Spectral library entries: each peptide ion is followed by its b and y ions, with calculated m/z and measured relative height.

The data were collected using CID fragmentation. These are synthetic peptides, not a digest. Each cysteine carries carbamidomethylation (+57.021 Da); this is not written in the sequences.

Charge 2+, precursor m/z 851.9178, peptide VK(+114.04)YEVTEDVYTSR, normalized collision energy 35
262.151 (2) "y2"
342.214 (15) "b2"
363.199 (9) "y3"
485.727 (2) "y8(2+)"
505.277 (18) "b3"
526.262 (28) "y4"
535.262 (3) "y9(2+)"
589.290 (1) "b9(2+)"
625.330 (19) "y5"
634.320 (15) "b4"
733.388 (29) "b5"
740.357 (20) "y6"
764.862 (2) "b12(2+)"
802.384 (20) "y12(2+)"
834.436 (18) "b6"
869.400 (18) "y7"
963.478 (8) "b7"
970.448 (68) "y8"
1069.516 (36) "y9"
1078.505 (8) "b8"
1177.573 (17) "b9"
1198.559 (36) "y10"
1340.637 (10) "b10"
1361.622 (100) "y11"
1441.685 (4) "b11"
1528.717 (2) "b12"

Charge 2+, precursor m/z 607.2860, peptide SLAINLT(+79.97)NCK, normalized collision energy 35
201.123 (23) "b2"
272.160 (51) "b3"
307.143 (16) "y2"
358.146 (12) "y5(2+)"
385.245 (28) "b4"
415.167 (3) "y6(2+)"
421.186 (20) "y3"
471.709 (18) "y7(2+)"
499.287 (21) "b5"
507.228 (64) "y8(2+)"
563.770 (16) "y9(2+)"
612.372 (4) "b6"
715.284 (33) "y5"
793.386 (6) "b7"
829.327 (100) "y6"
907.428 (3) "b8"
942.411 (33) "y7"
1013.449 (46) "y8"
1067.459 (8) "b9"

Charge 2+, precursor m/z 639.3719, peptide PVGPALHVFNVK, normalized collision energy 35
197.128 (2) "b2"
254.150 (4) "b3"
360.224 (3) "y3"
372.214 (2) "y6(2+)"
422.240 (3) "b5"
428.756 (2) "y7(2+)"
464.274 (1) "y8(2+)"
507.293 (14) "y4"
512.801 (9) "y9(2+)"
516.785 (9) "b10(2+)"
535.324 (9) "b6"
541.311 (100) "y10(2+)"
566.319 (6) "b11(2+)"
590.846 (17) "y11(2+)"
606.361 (10) "y5"
672.383 (5) "b7"
743.420 (22) "y6"
771.451 (7) "b8"
856.504 (6) "y7"
918.520 (5) "b9"
927.541 (3) "y8"
1024.594 (12) "y9"
1032.562 (4) "b10"
1081.615 (27) "y10"
1131.631 (7) "b11"
1180.684 (2) "y11"

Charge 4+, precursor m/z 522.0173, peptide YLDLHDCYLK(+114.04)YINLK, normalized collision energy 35
260.197 (4) "y2"
277.155 (9) "b2"
321.666 (2) "b5(2+)"
325.697 (3) "y5(2+)"
374.240 (9) "y3"
379.179 (2) "b6(2+)"
390.229 (2) "y8(3+)"
392.182 (6) "b3"
443.573 (2) "y9(3+)"
446.766 (13) "y6(2+)"
459.195 (2) "b7(2+)"
479.227 (26) "b10(3+)"
481.915 (3) "y10(3+)"
487.324 (17) "y4"
503.308 (15) "y7(2+)"
505.266 (3) "b4"
527.601 (6) "y11(3+)"
533.582 (5) "b11(3+)"
540.726 (2) "b8(2+)"
565.296 (37) "y12(3+)"
571.276 (4) "b12(3+)"
584.840 (11) "y8(2+)"
597.268 (6) "b9(2+)"
603.638 (100) "y13(3+)"
609.291 (2) "b13(3+)"
641.333 (48) "y14(3+)"
646.985 (3) "b14(3+)"
650.387 (36) "y5"
664.855 (3) "y9(2+)"
718.337 (7) "b10(2+)"
722.369 (4) "y10(2+)"
790.898 (2) "y11(2+)"
799.869 (2) "b11(2+)"
856.411 (1) "b12(2+)"
892.525 (3) "y6"
913.433 (1) "b13(2+)"
917.382 (5) "b7"
1080.446 (4) "b8"
1193.530 (1) "b9"

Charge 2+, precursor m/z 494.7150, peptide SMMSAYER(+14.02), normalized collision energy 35
189.135 (3) "y1"
219.080 (31) "b2"
318.177 (5) "y2"
350.120 (13) "b3"
385.679 (26) "y6(2+)"
437.152 (9) "b4"
451.199 (2) "y7(2+)"
481.241 (32) "y3"
508.189 (8) "b5"
552.278 (15) "y4"
639.310 (56) "y5"
671.253 (3) "b6"
770.350 (100) "y6"
800.295 (4) "b7"

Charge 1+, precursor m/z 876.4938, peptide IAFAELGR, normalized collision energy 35
332.197 (13) "b3"
345.224 (100) "y3"
403.234 (14) "b4"
532.277 (80) "b5"
545.304 (23) "y5"
645.361 (22) "b6"
692.373 (47) "y6"
702.382 (17) "b7"
763.410 (12) "y7"

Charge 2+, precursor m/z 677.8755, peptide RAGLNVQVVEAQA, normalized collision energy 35
218.114 (4) "y2"
289.151 (6) "y3"
398.251 (3) "b4"
418.193 (11) "y4"
469.283 (10) "b9(2+)"
512.294 (12) "b5"
517.262 (21) "y5"
533.804 (28) "b10(2+)"
569.322 (75) "b11(2+)"
611.362 (13) "b6"
616.330 (9) "y6"
633.352 (100) "b12(2+)"
739.421 (12) "b7"
744.389 (7) "y7"
838.489 (42) "b8"
843.457 (1) "y8"
937.558 (51) "b9"
957.500 (3) "y9"
1066.600 (30) "b10"
1137.637 (32) "b11"

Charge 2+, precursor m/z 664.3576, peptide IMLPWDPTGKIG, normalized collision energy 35
245.132 (21) "b2"
358.216 (18) "b3"
374.240 (2) "y4"
455.269 (3) "b4"
475.287 (1) "y5"
485.753 (28) "y9(2+)"
542.295 (60) "y10(2+)"
570.299 (11) "b10(2+)"
572.340 (23) "y6"
607.816 (14) "y11(2+)"
626.842 (27) "b11(2+)"
641.348 (16) "b5"
687.367 (13) "y7"
756.375 (19) "b6"
853.428 (3) "b7"
873.446 (6) "y8"
954.475 (3) "b8"
970.499 (100) "y9"
1011.497 (3) "b9"
1083.583 (20) "y10"
1139.592 (17) "b10"
1214.624 (1) "y11"

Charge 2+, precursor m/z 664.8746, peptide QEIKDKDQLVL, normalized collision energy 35
258.108 (13) "b2"
344.254 (7) "y3"
371.193 (13) "b3"
429.222 (7) "b7(2+)"
472.313 (27) "y4"
479.782 (7) "y8(2+)"
536.324 (13) "y9(2+)"
549.793 (13) "b9(2+)"
599.327 (100) "b10(2+)"
600.845 (13) "y10(2+)"
614.314 (7) "b5"
715.435 (13) "y6"
830.462 (20) "y7"
857.436 (27) "b7"
958.557 (13) "y8"
1071.641 (20) "y9"